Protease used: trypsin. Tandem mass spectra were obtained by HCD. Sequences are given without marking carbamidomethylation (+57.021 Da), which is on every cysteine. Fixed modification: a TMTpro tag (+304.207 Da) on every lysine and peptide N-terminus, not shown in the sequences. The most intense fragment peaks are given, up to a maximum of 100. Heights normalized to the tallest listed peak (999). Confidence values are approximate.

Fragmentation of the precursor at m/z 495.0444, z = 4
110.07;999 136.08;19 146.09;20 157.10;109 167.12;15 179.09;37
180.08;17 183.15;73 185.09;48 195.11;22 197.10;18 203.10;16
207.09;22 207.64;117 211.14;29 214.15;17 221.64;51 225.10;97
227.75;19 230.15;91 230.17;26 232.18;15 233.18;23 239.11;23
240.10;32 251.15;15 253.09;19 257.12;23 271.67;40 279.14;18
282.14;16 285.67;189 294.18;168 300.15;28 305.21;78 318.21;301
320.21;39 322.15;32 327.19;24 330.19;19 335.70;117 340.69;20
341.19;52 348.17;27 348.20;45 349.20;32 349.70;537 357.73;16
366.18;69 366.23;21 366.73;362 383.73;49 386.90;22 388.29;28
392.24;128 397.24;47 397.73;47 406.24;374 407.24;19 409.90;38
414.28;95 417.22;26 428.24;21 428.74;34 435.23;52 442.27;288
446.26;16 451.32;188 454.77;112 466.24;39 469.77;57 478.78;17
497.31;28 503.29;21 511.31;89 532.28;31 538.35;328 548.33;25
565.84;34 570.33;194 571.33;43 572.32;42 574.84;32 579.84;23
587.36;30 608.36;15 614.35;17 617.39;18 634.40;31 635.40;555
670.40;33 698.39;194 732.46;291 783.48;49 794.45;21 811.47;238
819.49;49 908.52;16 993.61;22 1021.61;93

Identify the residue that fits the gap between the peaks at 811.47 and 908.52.
The gap equals 97.05 and corresponds to proline (P), which has a residue mass of 97.05.

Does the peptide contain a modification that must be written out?
No, nothing to report.

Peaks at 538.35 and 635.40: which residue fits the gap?
Observed difference: 97.05. Matching residue: proline (P). Residue mass: 97.05.

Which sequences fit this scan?
1) HQQIPLHSPPSK (confidence 0.99)

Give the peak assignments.
451.32  y1
538.35  y2
635.40  y3
318.21  y3^2+
732.46  y4
366.73  y4^2+
819.49  y5
478.78  y6^2+
442.27  b1
221.64  b1^2+
570.33  b2
285.67  b2^2+
698.39  b3
349.70  b3^2+
811.47  b4
406.24  b4^2+
908.52  b5
454.77  b5^2+
1021.61  b6
511.31  b6^2+
579.84  b7^2+
386.90  b7^3+
617.39  y3-H2O
357.73  y4-H2O^2+
469.77  y6-H2O^2+
574.84  y8-H2O^2+
340.69  b3-H2O^2+
341.19  b3-NH3^2+
794.45  b4-NH3
397.24  b4-H2O^2+
397.73  b4-NH3^2+
446.26  b5-NH3^2+
571.33  b7-NH3^2+
614.35  b8-H2O^2+
414.28  a1
670.40  a3
783.48  a4
993.61  a6
157.10  internal-SP-CO
167.12  internal-PP-CO
183.15  internal-IP-CO
185.09  internal-SP
195.11  internal-PP
197.10  internal-HS-CO
207.09  internal-HS-H2O
211.14  internal-IP
225.10  internal-HS
251.15  internal-LH
257.12  internal-QQ
282.14  internal-SPP
322.15  internal-HSP
348.20  internal-PLH
435.23  internal-PLHS
532.28  internal-PLHSP
110.07  immonium H
305.21  tag ion